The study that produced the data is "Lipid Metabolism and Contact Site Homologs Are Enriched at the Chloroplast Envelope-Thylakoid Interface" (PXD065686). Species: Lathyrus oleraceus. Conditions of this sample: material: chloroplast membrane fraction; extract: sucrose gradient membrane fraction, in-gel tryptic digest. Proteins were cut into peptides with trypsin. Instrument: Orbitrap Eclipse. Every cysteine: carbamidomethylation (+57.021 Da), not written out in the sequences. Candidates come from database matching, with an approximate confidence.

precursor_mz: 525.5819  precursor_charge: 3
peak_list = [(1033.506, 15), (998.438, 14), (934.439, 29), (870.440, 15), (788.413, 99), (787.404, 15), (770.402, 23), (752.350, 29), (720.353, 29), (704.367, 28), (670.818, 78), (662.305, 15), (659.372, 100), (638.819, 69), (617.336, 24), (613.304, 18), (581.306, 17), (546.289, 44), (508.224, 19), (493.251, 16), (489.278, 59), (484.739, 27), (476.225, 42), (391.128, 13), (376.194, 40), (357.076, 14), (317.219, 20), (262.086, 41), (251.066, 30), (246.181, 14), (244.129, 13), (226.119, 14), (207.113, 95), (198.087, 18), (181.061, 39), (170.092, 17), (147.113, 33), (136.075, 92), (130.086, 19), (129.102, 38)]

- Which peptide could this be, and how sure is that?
    AYDKVM[Oxidation]M[Oxidation]SQLSNR - 0.99

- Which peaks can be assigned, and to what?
  136.075 [immonium Y], 207.113 [a2], 376.194 [y3], 489.278 [y4], 581.306 [y10-CH4SO²⁺], 613.304 [y10²⁺], 617.336 [y5], 638.819 [y11-CH4SO²⁺], 662.305 [y11-NH3²⁺], 670.818 [y11²⁺], 704.367 [y6], 720.353 [y12-CH4SO²⁺], 752.350 [y12²⁺], 787.404 [y7-CH4SO], 934.439 [y8-CH4SO], 998.438 [y8], 1033.506 [y9-CH4SO]
Probable second peptide in the scan: NM[Oxidation]ELNDAVK/2 at m/z 525.25, with 147.113 [y1], 246.181 [y2], 262.086 [b2], 317.219 [y3], 391.128 [b3], 546.289 [y5], 659.372 [y6], 788.413 [y7]